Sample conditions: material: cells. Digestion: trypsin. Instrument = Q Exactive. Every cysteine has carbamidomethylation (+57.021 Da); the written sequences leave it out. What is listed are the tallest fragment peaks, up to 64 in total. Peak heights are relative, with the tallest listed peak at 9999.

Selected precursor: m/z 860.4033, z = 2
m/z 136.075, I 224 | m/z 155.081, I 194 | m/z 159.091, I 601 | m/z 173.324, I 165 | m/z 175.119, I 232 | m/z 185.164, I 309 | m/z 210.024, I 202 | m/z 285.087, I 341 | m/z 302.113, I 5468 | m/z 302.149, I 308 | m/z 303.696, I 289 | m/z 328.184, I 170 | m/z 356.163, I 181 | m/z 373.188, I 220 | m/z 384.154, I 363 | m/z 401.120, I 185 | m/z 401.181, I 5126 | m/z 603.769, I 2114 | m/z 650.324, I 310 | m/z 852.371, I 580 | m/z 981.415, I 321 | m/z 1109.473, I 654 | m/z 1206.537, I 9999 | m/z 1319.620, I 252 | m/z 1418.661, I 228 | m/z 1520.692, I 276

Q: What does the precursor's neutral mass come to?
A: 1718.792 Da, where the mass equals 2 times (m/z − 1.00728).

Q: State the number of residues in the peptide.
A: 16 residues long.

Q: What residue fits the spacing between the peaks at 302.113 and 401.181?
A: Peak-to-peak difference 99.068; matches valine (V), residue mass 99.068.

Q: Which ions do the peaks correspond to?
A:
155.081 → int PG
159.091 → immonium W
175.119 → y(1)
302.113 → b(2)
328.184 → int DVI
373.188 → a(3)
401.181 → b(3)
603.769 → y(12) 2+
650.324 → y(6)
1109.473 → y(11)
1206.537 → y(12)
1319.620 → y(13)

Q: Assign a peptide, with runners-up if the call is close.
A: WDVIPGAESDEAFGAR
Confidence: very high, 99%
Other contenders: none

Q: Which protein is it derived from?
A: Phosphoglycerate mutase (RAM_31260, A0A9R0P1P7), residues 137 to 152.

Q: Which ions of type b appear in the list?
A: b2 and b3.

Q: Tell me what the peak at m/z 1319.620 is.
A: m/z 1319.620 is identified as y(13), representing the last 13 residues (IPGAESDEAFGAR), charge 1+.

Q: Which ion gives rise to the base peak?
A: The ion y(12) gives the peak at m/z 1206.537; it corresponds to the last 12 residues (PGAESDEAFGAR), charge 1+.